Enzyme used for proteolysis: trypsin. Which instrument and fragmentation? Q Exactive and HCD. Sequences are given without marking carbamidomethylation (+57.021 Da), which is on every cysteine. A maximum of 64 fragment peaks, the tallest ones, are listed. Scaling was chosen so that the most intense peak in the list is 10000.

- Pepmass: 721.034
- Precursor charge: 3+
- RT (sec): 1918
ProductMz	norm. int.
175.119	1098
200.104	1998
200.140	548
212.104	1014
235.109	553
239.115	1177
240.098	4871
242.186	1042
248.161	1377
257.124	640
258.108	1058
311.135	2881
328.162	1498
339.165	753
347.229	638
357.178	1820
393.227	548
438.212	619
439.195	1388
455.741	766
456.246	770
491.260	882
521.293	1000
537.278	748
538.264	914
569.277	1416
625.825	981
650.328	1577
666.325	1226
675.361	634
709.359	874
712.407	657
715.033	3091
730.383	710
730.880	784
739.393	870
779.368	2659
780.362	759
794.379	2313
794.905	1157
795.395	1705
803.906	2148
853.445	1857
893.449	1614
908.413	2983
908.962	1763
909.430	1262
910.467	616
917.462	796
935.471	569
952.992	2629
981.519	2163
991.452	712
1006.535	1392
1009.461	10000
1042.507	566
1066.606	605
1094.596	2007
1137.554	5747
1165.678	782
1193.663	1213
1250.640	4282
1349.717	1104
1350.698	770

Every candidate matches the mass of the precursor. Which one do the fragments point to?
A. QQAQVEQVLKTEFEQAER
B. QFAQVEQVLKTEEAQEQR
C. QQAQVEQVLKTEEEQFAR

Answer: C

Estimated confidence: confident, 99%
Peak assignments: {"1009.46": "y8", "1137.55": "y9", "240.10": "b2-NH3", "1250.64": "y10", "715.03": "prec-H2O(3+)", "908.41": "y7", "311.14": "b3-NH3", "779.37": "y6", "952.99": "y16(2+)", "794.38": "b7-H2O", "803.91": "y13(2+)", "200.10": "int. QA", "853.45": "y14(2+)", "357.18": "int. QVE", "908.96": "y15-NH3(2+)", "795.40": "y13-NH3(2+)", "893.45": "b8-H2O", "650.33": "y5", "328.16": "b3", "569.28": "y9(2+)", "1006.54": "b9-H2O", "439.20": "b4-NH3", "666.33": "b6-H2O", "239.12": "b2-H2O", "794.91": "y13-H2O(2+)", "1349.72": "y11", "175.12": "y1", "258.11": "int. EQ", "242.19": "int. LK", "625.83": "y10(2+)", "538.26": "b5-NH3", "739.39": "y12(2+)", "917.46": "y15(2+)", "730.88": "y12-NH3(2+)", "456.25": "int. VEQV", "339.17": "int. QVE-H2O", "537.28": "b5-H2O", "991.45": "y8-H2O", "730.38": "y12-H2O(2+)", "257.12": "b2", "675.36": "y11(2+)", "438.21": "b4-H2O", "393.23": "y3"}